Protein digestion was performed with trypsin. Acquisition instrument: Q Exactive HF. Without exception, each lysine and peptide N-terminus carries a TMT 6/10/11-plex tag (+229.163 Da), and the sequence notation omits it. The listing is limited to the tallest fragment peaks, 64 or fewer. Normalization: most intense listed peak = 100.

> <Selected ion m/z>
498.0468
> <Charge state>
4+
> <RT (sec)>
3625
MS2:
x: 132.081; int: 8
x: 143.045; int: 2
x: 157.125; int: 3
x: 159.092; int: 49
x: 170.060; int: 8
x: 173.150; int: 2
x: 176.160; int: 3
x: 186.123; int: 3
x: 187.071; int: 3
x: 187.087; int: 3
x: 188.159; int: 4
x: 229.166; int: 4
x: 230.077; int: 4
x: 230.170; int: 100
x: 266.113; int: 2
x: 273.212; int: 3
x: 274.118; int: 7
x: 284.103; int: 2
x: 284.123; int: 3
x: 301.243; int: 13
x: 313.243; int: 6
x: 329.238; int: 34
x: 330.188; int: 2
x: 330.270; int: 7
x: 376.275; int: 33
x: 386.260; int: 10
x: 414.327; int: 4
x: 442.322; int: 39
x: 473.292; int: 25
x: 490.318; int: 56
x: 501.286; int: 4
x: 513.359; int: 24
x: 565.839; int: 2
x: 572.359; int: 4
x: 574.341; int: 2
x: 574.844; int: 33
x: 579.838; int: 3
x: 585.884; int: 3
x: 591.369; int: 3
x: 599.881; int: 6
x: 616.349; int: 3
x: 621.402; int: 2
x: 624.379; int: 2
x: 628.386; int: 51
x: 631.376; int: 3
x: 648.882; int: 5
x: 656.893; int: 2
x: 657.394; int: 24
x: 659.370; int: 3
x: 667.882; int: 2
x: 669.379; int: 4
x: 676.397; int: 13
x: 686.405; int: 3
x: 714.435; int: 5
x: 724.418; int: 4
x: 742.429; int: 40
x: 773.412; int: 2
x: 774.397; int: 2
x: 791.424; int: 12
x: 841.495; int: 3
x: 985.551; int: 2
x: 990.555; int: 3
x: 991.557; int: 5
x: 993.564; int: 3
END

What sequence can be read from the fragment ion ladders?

Precursor record: m/z 498.0468 | charge 4+ | neutral mass 1988.158 Da.

The y series is read from the C-terminus and starts from water plus a proton (19.018):
y1 376.275: +357.257 = K(+229.16)
y2 490.318: +114.043 = N
y3 676.397: +186.079 = W
y4 791.424: +115.027 = D
Last y ion to whole peptide (MH+): 1197.74 = a gap (residues unknown)

b ions read from the N-terminal end; the starting point is a proton (1.007):
b1 329.238: +328.231 = V with the terminal +229.16
b2 442.322: +113.084 = L/I
b3 513.359: +71.037 = A
b4 628.386: +115.027 = D
b5 742.429: +114.043 = N
b6 841.495: +99.066 = V

From b 841.495, y 791.424 and the neutral mass: 357.25 = K(+229.16)

The peptide comes out as VIADNVKDWNK, calculated mass 1988.166 Da. Note that the steps do not separate L from I.

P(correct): 99%
Peak labels: {"tag ion": 230.170, "y2": 490.318, "b4": 628.386, "imm(W)": 159.092, "b5": 742.429, "b2": 442.322, "b1": 329.238, "y5^2": 574.844, "y1": 376.275, "y2-17": 473.292, "b3": 513.359, "b8^2": 657.394, "y3": 676.397, "a1": 301.243, "y4": 791.424, "b7^2": 599.881, "a5": 714.435, "b8-17^2": 648.882, "DN internal": 230.077, "b5-18": 724.418, "a2": 414.327, "VKD internal": 572.359, "DNVK internal": 686.405, "y3-17": 659.370, "AD internal": 187.071, "b6": 841.495, "b7-17^2": 591.369, "y5-18^2": 565.839, "y4-17": 774.397, "y4-18": 773.412, "y6^2": 624.379, "y3-17^2": 330.188}